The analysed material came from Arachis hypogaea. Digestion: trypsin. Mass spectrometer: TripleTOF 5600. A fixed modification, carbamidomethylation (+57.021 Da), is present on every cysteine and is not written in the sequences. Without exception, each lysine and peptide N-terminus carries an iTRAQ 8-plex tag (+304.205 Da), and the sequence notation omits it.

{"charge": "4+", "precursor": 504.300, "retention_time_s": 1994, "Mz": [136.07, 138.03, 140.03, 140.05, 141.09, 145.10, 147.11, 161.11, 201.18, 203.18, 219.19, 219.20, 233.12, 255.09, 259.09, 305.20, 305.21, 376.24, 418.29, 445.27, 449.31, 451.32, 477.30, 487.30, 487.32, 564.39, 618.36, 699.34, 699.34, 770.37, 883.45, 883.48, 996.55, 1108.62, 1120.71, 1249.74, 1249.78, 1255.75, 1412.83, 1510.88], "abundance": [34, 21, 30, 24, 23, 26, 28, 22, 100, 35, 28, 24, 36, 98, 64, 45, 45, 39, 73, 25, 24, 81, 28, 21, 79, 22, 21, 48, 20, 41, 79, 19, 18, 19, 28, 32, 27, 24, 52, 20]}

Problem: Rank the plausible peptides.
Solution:
  LSPYEALRDTLK [0.99]

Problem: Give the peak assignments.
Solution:
305.21 → intact tag
418.29 → b1
451.32 → y1
487.32 → b2-H2O
564.39 → y2
1120.71 → y7
1249.74 → y8
1412.83 → y9